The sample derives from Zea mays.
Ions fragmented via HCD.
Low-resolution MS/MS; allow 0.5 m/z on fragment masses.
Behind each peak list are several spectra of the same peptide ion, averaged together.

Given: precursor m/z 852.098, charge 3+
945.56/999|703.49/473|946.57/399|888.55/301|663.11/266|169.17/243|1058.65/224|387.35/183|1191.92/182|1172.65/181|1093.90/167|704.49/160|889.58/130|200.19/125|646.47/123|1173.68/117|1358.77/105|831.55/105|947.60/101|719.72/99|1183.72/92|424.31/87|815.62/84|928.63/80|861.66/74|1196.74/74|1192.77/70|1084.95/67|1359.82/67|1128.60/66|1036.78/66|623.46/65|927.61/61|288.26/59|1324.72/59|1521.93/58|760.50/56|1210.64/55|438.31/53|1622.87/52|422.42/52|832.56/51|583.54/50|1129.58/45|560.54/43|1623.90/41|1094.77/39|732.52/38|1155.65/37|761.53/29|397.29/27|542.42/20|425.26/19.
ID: ATPVNLAQHTYWNLGGQGSGDVLR, probability 99%
Mods: none
Explained intensity: 69%
Backbone bonds with an ion: 15 of 23
Ions assigned: 288.26 (y2) | 387.35 (y3) | 542.42 (y5-17) | 646.47 (y6) | 703.49 (y7) | 704.49 (y7 13C) | 831.55 (y8) | 832.56 (y8 13C) | 888.55 (y9) | 889.58 (y9 13C) | 927.61 (y10-18) | 928.63 (y10-17) | 945.56 (y10) | 946.57 (y10 13C) | 1036.78 (y19(2+)) | 1058.65 (y11) | 1093.90 (y20(2+)) | 1155.65 (y12-17) | 1172.65 (y12) | 1173.68 (y12 13C) | 1191.92 (y22(2+)) | 1196.74 (b11) | 1358.77 (y13) | 1359.82 (y13 13C) | 1521.93 (y14) | 1622.87 (y15) | 1623.90 (y15 13C)